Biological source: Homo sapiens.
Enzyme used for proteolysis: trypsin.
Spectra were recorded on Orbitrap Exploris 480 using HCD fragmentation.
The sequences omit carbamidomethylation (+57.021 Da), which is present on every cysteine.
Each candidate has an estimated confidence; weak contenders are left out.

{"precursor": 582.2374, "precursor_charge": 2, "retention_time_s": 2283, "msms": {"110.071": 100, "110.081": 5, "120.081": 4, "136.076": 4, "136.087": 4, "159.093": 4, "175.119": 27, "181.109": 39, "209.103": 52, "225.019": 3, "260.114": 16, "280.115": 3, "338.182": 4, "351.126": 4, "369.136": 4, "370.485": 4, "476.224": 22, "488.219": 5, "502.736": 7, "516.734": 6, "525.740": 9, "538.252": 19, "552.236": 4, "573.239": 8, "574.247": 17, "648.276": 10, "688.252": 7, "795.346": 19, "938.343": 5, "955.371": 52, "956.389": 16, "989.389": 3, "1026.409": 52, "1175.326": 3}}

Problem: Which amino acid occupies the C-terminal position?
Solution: It is arginine (R).

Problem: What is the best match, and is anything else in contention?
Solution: HACFGDWDR (prob. 99%)

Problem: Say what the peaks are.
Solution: 110.071 = imm. H; 955.371 = y(7); 209.103 = b(2); 1026.409 = y(8); 181.109 = a(2); 175.119 = y(1); 476.224 = y(3); 795.346 = y(6); 648.276 = y(5); 573.239 = parent-H2O++; 688.252 = b(6); 938.343 = y(7)-NH3; 120.081 = imm. F; 159.093 = imm. W; 369.136 = b(3); 351.126 = b(3)-H2O

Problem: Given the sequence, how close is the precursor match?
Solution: Taking 582.2380 as the calculated m/z, the error equals -1.0 ppm.